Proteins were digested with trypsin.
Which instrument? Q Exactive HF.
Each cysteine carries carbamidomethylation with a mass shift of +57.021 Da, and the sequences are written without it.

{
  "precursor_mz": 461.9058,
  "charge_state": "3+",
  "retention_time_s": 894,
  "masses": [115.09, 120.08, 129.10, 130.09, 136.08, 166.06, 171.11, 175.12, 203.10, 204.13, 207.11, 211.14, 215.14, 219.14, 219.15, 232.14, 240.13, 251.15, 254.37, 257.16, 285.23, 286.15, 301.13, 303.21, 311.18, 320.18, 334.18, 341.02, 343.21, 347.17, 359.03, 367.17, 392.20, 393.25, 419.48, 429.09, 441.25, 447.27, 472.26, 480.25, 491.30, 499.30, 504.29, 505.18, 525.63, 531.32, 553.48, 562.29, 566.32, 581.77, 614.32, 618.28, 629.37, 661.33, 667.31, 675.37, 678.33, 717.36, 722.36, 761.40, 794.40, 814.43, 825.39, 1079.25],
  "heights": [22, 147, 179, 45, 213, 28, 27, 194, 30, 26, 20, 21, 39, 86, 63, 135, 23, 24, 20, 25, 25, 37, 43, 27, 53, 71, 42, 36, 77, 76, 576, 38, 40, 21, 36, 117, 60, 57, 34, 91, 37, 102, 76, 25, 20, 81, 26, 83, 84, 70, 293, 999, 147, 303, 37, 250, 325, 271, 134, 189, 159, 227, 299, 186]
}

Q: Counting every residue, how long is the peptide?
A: Number of residues: 12.

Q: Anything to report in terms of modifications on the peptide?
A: Yes. Reportable: formylation on the N-terminus.

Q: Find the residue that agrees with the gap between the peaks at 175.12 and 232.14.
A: The gap equals 57.02 and corresponds to glycine (G), which has a residue mass of 57.02.

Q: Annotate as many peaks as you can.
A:
618.28 y6
717.36 y7
136.08 imm(Y)
175.12 y1
629.37 int(PLYVGV)
232.14 y2
504.29 b4
347.17 y3
301.13 y6-NH3²⁺
334.18 b5²⁺
166.06 b1

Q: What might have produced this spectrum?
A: (fo)-HKPLYVGVDDGR
Certainty: strong